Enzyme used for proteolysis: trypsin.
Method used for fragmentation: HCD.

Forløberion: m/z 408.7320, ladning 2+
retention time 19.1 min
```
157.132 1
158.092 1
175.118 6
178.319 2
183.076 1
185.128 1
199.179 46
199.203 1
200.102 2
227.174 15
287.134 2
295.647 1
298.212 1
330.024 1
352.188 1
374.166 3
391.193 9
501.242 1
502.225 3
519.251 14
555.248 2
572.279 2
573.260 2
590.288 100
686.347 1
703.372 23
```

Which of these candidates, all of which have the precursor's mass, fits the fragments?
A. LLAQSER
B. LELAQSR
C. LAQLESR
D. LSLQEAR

Candidate A, LLAQSER.

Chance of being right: 99%
Fragment ions: 175.118 y1 +R | 391.193 y3 +SE | 519.251 y4 +Q | 590.288 y5 +A | 295.647 y5^2+ | 703.372 y6 +L | 352.188 y6^2+ | 227.174 b2 +LL | 298.212 b3 +A | 158.092 y1-17 | 287.134 y2-17 | 374.166 y3-17 | 501.242 y4-18 | 502.225 y4-17 | 572.279 y5-18 | 573.260 y5-17 | 686.347 y6-17 | 199.179 a2 | 157.132 int LA-28 | 185.128 int LA | 200.102 int AQ